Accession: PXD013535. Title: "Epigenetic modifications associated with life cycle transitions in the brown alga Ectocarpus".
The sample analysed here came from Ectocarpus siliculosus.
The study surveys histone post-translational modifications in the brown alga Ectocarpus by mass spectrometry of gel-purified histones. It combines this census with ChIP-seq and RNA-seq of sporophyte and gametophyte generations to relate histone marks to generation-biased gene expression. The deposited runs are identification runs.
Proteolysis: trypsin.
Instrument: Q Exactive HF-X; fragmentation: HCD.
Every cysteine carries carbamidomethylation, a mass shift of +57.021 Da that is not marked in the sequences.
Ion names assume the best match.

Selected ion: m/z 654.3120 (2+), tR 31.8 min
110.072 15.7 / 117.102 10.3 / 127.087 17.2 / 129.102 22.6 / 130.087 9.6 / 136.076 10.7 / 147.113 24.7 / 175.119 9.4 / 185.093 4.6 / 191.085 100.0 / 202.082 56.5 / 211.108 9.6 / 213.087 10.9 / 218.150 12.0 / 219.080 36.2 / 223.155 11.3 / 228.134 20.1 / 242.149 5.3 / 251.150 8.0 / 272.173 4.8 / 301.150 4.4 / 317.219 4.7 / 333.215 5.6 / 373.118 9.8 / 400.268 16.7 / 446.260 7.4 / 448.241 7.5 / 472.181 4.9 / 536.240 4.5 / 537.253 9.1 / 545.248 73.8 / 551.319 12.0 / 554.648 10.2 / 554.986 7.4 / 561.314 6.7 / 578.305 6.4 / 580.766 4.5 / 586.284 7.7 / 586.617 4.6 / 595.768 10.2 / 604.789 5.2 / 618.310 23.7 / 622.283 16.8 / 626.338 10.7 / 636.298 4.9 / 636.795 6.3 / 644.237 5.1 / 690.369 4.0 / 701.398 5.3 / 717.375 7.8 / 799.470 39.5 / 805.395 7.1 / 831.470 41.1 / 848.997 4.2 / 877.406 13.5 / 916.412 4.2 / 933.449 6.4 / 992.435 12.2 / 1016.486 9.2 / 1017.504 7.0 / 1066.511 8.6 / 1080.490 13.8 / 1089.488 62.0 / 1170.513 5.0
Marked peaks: [(147.113, "y1"), (333.215, "y3"), (448.241, "y4"), (690.369, "y6"), (805.395, "y7"), (933.449, "y8"), (1080.490, "y9"), (228.134, "b2"), (129.102, "y1-H2O"), (130.087, "y1-NH3"), (1016.486, "y9-CH4SO"), (595.768, "y10-H2O^2"), (211.108, "b2-NH3")]
Possible sequences: {"VQM[Oxidation]QDEIDSVK": "90%"}
Chemical formula: C53H90N14O22S
Bonds covered: 7 of 10
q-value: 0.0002
Protein match: Myosin-like protein (Esi_0038_0013, D8LLV4)
Measured neutral mass: 1306.609 Da
Residues whose order the peaks leave open: V1-Q2, E6-I7, S9-V10
Probably co-isolated: M[Oxidation]APDCVGDEVAK (2+, m/z 654.28): y2 218.150, b2 219.080, y3 317.219, y4 446.260, y6 618.310, y7 717.375, y8 877.406, y9 992.435, y10 1089.488